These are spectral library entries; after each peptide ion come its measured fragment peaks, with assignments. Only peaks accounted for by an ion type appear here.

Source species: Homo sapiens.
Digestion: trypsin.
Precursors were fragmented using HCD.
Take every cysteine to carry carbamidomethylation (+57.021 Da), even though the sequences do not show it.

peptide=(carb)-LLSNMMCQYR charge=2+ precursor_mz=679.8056
1202.510, int 17 "y9";
1184.488, int 9 "b9";
1089.427, int 72 "y8";
1072.401, int 15 "y8-NH3";
1002.396, int 34 "y7";
985.367, int 7 "y7-NH3";
888.353, int 34 "y6";
757.313, int 57 "y5";
626.272, int 42 "y4";
609.245, int 8 "y4-NH3";
602.297, int 5 "b5";
466.241, int 13 "y3";
453.245, int 5 "b4-H2O";
420.137, int 5 "MCQ internal";
339.203, int 8 "b3-H2O";
338.181, int 11 "y2";
333.123, int 9 "SNM internal";
321.156, int 5 "y2-NH3";
315.166, int 7 "LSN internal";
297.156, int 7 "LSN-H2O internal";
289.096, int 8 "CQ internal";
270.181, int 28 "b2";
246.091, int 4 "NM internal";
202.082, int 12 "SN internal";
201.123, int 15 "LS internal";
175.119, int 59 "y1";
173.129, int 7 "LS-CO internal";
158.092, int 9 "y1-NH3";
157.097, int 68 "b1";
136.076, int 13 "Imm-Y";
129.102, int 100 "a1";
112.087, int 4 "Imm-R-NH3";
104.053, int 7 "Imm-M";
101.071, int 5 "Imm-Q"
Probability: 99%

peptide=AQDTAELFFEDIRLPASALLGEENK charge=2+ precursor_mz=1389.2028
1536.736, int 12 "b13";
1510.859, int 68 "y14";
1397.776, int 15 "y13";
1241.677, int 12 "y12";
1232.149, int 19 "y22++";
1128.590, int 40 "y11";
960.499, int 15 "y9";
876.410, int 14 "b8";
802.431, int 27 "y7";
729.341, int 19 "b7";
689.346, int 53 "y6";
616.257, int 23 "b6";
598.246, int 16 "b6-H2O";
576.262, int 100 "y5";
519.243, int 16 "y4";
487.212, int 13 "b5";
440.252, int 12 "PASAL internal";
417.162, int 23 "DTAE internal";
416.176, int 18 "b4";
399.150, int 34 "b4-NH3";
398.166, int 15 "b4-H2O";
392.145, int 14 "FED internal";
390.199, int 29 "y3";
372.188, int 55 "y3-H2O";
315.130, int 31 "b3";
314.171, int 17 "AEL internal";
302.133, int 17 "TAE internal";
298.103, int 21 "b3-NH3";
288.119, int 14 "DTA internal";
270.108, int 44 "DTA-H2O internal";
261.156, int 76 "y2";
244.129, int 24 "y2-NH3";
244.093, int 29 "QD internal";
217.082, int 23 "DT internal";
201.087, int 30 "AE internal";
200.103, int 32 "b2";
199.071, int 44 "DT-H2O internal";
187.071, int 20 "GE internal";
183.076, int 28 "b2-NH3";
173.092, int 22 "TA internal";
155.081, int 17 "TA-H2O internal";
147.113, int 14 "y1";
145.097, int 12 "TA-CO internal";
130.086, int 12 "y1-NH3";
129.102, int 52 "y1-H2O";
120.081, int 41 "Imm-F"
Probability: 99%

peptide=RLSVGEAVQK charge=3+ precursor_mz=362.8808
713.395, int 7 "b7";
642.357, int 29 "b6";
631.340, int 32 "y6";
614.363, int 9 "a6";
613.332, int 6 "y6-H2O";
574.320, int 9 "y5";
556.310, int 6 "y5-H2O";
513.315, int 53 "b5";
485.319, int 8 "a5";
456.294, int 36 "b4";
445.277, int 46 "y4";
428.298, int 42 "a4";
374.240, int 22 "y3";
357.225, int 100 "b3";
357.178, int 5 "VGEA internal";
339.215, int 30 "b3-H2O";
329.229, int 18 "a3";
299.172, int 7 "AVQ internal";
275.172, int 26 "y2";
270.193, int 26 "b2";
258.145, int 44 "y2-NH3";
258.109, int 14 "GEA internal";
257.161, int 28 "b5++";
228.135, int 9 "VQ internal";
187.071, int 26 "GE internal";
171.113, int 7 "AV internal";
159.077, int 15 "GE-CO internal";
147.113, int 25 "y1";
143.118, int 11 "AV-CO internal";
130.087, int 13 "y1-NH3";
129.102, int 25 "y1-H2O";
112.087, int 6 "Imm-R-NH3";
102.055, int 28 "Imm-E";
101.071, int 14 "Imm-Q"
Probability: 99%